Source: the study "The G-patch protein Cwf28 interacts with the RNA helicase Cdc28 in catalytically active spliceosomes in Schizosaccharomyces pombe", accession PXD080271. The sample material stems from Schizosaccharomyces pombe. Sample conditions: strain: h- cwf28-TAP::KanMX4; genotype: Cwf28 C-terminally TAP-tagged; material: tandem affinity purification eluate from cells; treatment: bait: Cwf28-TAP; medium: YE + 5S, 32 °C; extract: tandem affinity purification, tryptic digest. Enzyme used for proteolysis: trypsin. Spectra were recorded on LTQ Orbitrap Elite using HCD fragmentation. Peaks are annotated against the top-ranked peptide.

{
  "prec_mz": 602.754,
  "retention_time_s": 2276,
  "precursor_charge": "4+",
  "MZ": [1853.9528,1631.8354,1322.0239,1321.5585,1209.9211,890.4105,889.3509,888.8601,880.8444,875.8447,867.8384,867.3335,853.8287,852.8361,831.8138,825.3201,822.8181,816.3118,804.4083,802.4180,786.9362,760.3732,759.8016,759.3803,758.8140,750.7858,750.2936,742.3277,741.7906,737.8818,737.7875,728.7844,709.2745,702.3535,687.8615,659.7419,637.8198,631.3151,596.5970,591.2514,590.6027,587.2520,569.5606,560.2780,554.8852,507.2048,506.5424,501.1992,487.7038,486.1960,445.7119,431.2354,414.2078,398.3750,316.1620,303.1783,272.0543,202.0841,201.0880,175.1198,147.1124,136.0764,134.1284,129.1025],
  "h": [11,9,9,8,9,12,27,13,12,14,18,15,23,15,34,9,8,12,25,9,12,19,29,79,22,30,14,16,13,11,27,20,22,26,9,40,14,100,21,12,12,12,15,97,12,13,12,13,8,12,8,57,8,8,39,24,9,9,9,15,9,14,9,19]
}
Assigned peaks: y1 = 175.1198 | y2 = 303.1783 | y3 = 431.2354 | y4 = 560.2780 | y5 = 631.3151 | y5^2 = 316.1620 | y6 = 702.3535 | y7 = 759.3803 | y8 = 890.4105 | y8^2 = 445.7119 | b11^2 = 659.7419 | b12^2 = 709.2745 | b13^2 = 759.8016 | b14^2 = 825.3201 | b15^2 = 853.8287 | b16^2 = 889.3509 | y3-NH3 = 414.2078 | b13-H2O^2 = 750.7858 | b14-H2O^2 = 816.3118 | b16-NH3^2 = 880.8444 | internal AE = 201.0880 | internal SN = 202.0841 | immonium Y = 136.0764
Match: YKDSNEGEQNEVTMGAAEQQR, carrying an aluminium ion in place of three protons (+23.958 Da) at an undetermined site
Chance of being right: 90%
Organism: Schizosaccharomyces pombe